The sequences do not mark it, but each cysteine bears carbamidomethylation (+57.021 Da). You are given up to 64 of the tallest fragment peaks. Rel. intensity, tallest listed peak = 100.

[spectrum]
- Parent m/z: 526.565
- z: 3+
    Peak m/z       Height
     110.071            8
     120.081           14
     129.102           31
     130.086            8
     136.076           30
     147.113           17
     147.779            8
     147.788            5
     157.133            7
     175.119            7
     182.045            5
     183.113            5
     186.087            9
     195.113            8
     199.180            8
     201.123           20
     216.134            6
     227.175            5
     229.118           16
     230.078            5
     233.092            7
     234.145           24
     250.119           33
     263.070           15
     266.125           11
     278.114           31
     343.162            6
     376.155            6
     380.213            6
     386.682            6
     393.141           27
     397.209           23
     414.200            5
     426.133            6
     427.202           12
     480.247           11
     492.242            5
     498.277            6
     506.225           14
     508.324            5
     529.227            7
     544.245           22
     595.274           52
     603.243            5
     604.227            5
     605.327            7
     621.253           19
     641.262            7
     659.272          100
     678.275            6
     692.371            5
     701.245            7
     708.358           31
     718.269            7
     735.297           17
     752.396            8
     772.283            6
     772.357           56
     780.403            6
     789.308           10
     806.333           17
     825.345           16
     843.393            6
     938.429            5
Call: NYDLDNALDM[+15.9949]YSK, confident, 99%
Mods: oxidation on M10
Molecular formula: C67H100N16O26S
Cleavages seen: 11 of 12
Observed mass: 1576.673 Da
Residues whose order the peaks leave open: N1-Y2
Assignments: y1 (147.113); y2 (234.145); y3 (397.209); y4 (544.245); y5 (659.272); y6 (772.357); y6++ (386.682); y7 (843.393); b2 (278.114); b3 (393.141); b4 (506.225); b5 (621.253); b6 (735.297); b7 (806.333); y1-H2O (129.102); y1-NH3 (130.086); y2-H2O (216.134); y4-CH4SO (480.247); y5-CH4SO (595.274); y5-H2O (641.262); y6-CH4SO (708.358); b5-H2O (603.243); b5-NH3 (604.227); b6-NH3 (718.269); b7-NH3 (789.308); a2 (250.119); NA internal (186.087); DL-CO internal (201.123); DL internal (229.118); DN internal (230.078); DM[+15.9949] internal (263.070); LDN internal (343.162); LDM[+15.9949] internal (376.155); LDNA internal (414.200); DM[+15.9949]Y internal (426.133); imm(Y) (136.076)

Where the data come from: The sample under study is from Borreliella burgdorferi. Proteome resource for common Borrelia burgdorferi isolates, built from total proteome, secretome and membrane proteome datasets of laboratory and infective isolates grown under different conditions. These runs cover B31 in stationary phase, surface-biotinylated membrane proteome of B31-5A4, and a high pH fractionated total proteome of B31-5A4. Sample details: run type: fraction series; strain: B31-5A4; extract: total proteome, high pH reversed-phase fractionation; fraction: fraction 11.